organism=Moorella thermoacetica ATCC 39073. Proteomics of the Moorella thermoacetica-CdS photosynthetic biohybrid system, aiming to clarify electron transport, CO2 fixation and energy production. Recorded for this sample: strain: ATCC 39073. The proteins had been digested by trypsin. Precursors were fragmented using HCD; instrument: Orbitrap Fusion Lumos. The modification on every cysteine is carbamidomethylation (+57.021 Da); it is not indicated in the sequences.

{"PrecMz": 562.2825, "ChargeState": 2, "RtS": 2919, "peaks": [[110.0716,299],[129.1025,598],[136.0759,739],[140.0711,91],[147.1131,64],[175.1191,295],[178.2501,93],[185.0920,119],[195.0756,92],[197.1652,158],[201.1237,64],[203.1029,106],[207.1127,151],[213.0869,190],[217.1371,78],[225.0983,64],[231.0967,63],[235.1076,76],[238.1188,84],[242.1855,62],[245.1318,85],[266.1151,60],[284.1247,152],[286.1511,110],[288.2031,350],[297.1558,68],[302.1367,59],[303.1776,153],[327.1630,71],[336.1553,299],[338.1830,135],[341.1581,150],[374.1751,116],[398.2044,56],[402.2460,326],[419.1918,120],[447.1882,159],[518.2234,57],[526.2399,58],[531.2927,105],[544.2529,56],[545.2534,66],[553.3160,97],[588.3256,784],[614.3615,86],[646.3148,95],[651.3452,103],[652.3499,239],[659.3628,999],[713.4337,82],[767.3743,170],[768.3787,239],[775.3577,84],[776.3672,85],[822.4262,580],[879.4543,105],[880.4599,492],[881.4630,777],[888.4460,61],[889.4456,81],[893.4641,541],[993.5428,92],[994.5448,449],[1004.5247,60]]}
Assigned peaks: 659.3628 is y5, 588.3256 is y4, 136.0759 is immonium Y, 822.4262 is y6, 893.4641 is y7, 402.2460 is y3, 336.1553 is internal TAY, 175.1191 is y1, 213.0869 is b2-18, 447.1882 is b4-18, 303.1776 is y2, 284.1247 is b3-18, 207.1127 is internal AY-28, 286.1511 is y2-17, 203.1029 is a2, 235.1076 is internal AY, 231.0967 is b2, 302.1367 is b3, 518.2234 is b5-18
Candidates, best first:
1. ETAYAWVQR: 0.99
Modifications: none | Bond coverage: 7 of 8 | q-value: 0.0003 | Neutral mass: 1122.550 Da | Residues the ladder does not order: E1-T2